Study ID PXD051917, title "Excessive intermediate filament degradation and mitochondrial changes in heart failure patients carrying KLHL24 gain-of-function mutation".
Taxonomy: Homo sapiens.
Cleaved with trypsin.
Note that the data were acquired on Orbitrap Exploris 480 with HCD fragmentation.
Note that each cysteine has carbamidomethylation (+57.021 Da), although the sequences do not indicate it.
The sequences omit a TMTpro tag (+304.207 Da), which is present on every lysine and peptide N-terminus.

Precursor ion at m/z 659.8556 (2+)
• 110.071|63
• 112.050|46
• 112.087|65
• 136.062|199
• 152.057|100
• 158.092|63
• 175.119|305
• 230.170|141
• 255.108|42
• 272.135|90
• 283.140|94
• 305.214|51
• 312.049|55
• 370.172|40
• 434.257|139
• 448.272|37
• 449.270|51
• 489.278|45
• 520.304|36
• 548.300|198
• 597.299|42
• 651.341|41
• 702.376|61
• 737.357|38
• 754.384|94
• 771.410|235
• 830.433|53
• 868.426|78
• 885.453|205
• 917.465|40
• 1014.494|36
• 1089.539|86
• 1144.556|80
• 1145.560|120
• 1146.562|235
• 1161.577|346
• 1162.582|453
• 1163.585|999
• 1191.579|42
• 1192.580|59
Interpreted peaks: 112.087 [R-NH3 immonium], 158.092 [y1-NH3], 175.119 [y1], 272.135 [y2-NH3], 283.140 [int PGQ], 305.214 [intact tag], 370.172 [int PGQS], 434.257 [b1], 489.278 [y4], 520.304 [a2], 548.300 [b2], 597.299 [int PGQSLN], 651.341 [parent-NH3++], 702.376 [b4], 754.384 [y7-NH3], 771.410 [y7], 830.433 [b5], 868.426 [y8-NH3], 885.453 [y8], 917.465 [b6]
Rank 1: ENPGQSLNR - 99%
Modified residues: only the fixed ones
Chemical formula: C48[13C]7H92N16[15N]2O19
Calculated mass: 1317.6962 Da
Precursor mass error: +0.4 ppm
Matched intensity: 38%
Bond coverage: 6 of 8
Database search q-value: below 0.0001
Source protein: Homeobox protein cut-like 1 (CUX1, P39880)
Organism: Homo sapiens
Residues whose order the peaks leave open: P3-G4, L7-N8